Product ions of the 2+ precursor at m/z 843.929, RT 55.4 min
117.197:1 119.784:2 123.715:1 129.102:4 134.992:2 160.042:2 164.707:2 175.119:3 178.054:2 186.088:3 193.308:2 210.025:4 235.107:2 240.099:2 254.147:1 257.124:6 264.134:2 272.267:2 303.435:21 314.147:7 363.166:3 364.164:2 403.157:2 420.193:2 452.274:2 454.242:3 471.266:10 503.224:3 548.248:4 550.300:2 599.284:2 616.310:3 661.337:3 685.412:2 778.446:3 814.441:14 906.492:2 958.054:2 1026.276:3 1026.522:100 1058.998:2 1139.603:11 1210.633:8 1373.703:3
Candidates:
  GQQYAIPDETIPAGAR | 99%
Modifications: none; Formula: C73H115N21O25; Theoretical neutral mass: 1685.8373 Da; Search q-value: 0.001; From protein: SANT domain-containing protein (Dvir\GJ16605, A0A0Q9W733); Protein positions: 1358-1373; Protein's organism: Drosophila virilis; Precursor neutral mass: 1685.843 Da; Order taken from the database: G1-Q2, P7-D8, T10-I11, P12-A15
Peak annotations: 175.119 -> y1, 186.088 -> b2, 235.107 -> internal YA, 257.124 -> internal QQ, 314.147 -> b3, 363.166 -> internal QYA, 454.242 -> y5-NH3, 471.266 -> y5, 548.248 -> b5, 661.337 -> b6, 685.412 -> y7, 814.441 -> y8, 1026.522 -> y10, 1139.603 -> y11, 1210.633 -> y12, 1373.703 -> y13

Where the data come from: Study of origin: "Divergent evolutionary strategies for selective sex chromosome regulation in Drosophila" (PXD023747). Origin (species): Drosophila virilis. Recorded for this sample: treatment: FLAG-only control pull-down; extract: anti-FLAG affinity purification, on-bead tryptic digest. Protein digestion was performed with trypsin. Acquired on Q Exactive HF with HCD.